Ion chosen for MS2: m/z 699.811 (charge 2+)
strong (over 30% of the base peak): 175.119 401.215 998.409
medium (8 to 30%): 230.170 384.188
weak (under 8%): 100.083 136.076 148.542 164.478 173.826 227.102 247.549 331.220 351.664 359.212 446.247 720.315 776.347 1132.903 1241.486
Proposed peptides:
1. (tmt)-ESNC(cam)YDPER - very high
Modified residues: a TMT 6/10/11-plex tag on the N-terminus and carbamidomethylation on C4; Formula: C54[13C]4H88N15[15N]O22S; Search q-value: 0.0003; Protein: Clathrin heavy chain 1 (CLTC, Q00610); Residues whose order the peaks leave open: N3-C4, Y5-D6, P7-E8
Peaks accounted for:
175.119	y1
401.215	y3
359.212	b1
446.247	b2
720.315	b4
998.409	b6
384.188	y3-NH3
331.220	a1
227.102	internal-PE
136.076	imm. Y
230.170	cleaved tag

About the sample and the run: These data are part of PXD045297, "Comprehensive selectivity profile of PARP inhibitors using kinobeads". Sampled organism(s): Homo sapiens. Experimental condition: material: lysate mix of HEK293, K-562, HepG2 cells and placenta; method: kinobeads pull-down, TMT labelled. Proteins were proteolysed with trypsin.